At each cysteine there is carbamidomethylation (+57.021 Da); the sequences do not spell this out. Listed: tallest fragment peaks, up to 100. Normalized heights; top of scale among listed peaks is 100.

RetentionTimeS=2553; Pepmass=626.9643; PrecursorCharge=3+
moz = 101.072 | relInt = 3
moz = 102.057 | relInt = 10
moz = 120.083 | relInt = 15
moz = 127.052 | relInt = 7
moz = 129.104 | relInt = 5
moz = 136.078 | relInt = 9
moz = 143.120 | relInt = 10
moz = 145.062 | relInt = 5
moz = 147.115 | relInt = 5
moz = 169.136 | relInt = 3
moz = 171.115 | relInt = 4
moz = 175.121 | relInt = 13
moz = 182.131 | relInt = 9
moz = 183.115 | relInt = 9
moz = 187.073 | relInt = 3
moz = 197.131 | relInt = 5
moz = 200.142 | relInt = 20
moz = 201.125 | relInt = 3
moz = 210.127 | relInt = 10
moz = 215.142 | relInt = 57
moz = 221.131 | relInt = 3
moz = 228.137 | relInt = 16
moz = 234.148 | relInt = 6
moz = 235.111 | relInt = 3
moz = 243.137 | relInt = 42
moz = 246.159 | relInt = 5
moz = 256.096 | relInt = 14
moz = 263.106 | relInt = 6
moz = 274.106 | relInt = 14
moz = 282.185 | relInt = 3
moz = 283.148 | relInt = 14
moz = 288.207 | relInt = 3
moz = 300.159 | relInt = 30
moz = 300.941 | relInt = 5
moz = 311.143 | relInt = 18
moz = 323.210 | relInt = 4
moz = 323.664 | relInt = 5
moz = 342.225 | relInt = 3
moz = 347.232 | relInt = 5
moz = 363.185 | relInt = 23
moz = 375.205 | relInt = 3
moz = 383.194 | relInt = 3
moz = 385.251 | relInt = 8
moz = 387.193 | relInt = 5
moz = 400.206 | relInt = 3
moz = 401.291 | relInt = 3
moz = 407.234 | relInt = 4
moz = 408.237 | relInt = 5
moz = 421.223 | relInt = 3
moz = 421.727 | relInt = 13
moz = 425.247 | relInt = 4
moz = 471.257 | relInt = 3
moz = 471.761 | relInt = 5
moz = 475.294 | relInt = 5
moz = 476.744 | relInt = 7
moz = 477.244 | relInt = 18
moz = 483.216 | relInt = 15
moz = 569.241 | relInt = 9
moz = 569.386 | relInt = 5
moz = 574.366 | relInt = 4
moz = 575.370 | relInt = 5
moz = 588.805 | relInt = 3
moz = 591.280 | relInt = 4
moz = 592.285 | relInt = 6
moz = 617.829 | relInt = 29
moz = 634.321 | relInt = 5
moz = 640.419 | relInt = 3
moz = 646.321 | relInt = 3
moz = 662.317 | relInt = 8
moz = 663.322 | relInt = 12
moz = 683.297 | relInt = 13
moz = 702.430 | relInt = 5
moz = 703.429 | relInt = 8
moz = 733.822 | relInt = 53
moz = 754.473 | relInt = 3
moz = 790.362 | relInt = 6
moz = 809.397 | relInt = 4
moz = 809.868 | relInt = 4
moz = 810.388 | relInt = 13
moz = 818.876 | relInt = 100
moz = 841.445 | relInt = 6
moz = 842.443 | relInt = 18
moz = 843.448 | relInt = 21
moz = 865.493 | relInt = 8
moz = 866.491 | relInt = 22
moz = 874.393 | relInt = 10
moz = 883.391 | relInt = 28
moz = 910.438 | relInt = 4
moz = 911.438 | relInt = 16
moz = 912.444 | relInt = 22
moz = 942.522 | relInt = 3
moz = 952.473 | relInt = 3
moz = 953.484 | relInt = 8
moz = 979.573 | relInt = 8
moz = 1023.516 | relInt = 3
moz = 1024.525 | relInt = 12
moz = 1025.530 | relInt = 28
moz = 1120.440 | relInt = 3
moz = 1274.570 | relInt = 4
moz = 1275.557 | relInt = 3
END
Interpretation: IEGITDLGDESDRDGMR - 0.99
PTMs: none
Share of listed intensity explained: 39%
Backbone bonds with an ion: 10 of 16
Taxon: Carnobacterium maltaromaticum
Measured neutral mass: 1877.871 Da
Stretches of unproven order: D6-L7, G8-D9, E10-D12, R13-D14, G15-M16
Peak assignments: 102.057 = Imm-E | 175.121 = y1 | 215.142 = a2 | 243.137 = b2 | 300.159 = b3 | 363.185 = y3 | 483.216 = y8 2+ | 569.241 = y10 2+ | 634.321 = y5 | 683.297 = y12 2+ | 733.822 = y13 2+ | 790.362 = y14 2+ | 809.868 = y15-H2O 2+ | 818.876 = y15 2+ | 874.393 = y16-H2O 2+ | 883.391 = y16 2+ | 1120.440 = y10-NH3
Probably mixed in: GSELYQVQLSK, 2+, precursor 626.34. Ions: 145.062 = b2 | 147.115 = y1 | 234.148 = y2 | 274.106 = b3 | 347.232 = y3 | 387.193 = b4 | 475.294 = y4 | 574.366 = y5 | 865.493 = y7

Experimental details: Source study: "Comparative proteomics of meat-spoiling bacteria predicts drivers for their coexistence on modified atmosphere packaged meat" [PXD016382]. Recorded for this sample: material: bacterial cells; medium: meat simulation medium; time: exponential growth phase. Proteins were subjected to digestion with trypsin. Fragmentation was carried out by HCD, with Q Exactive HF-X as the instrument.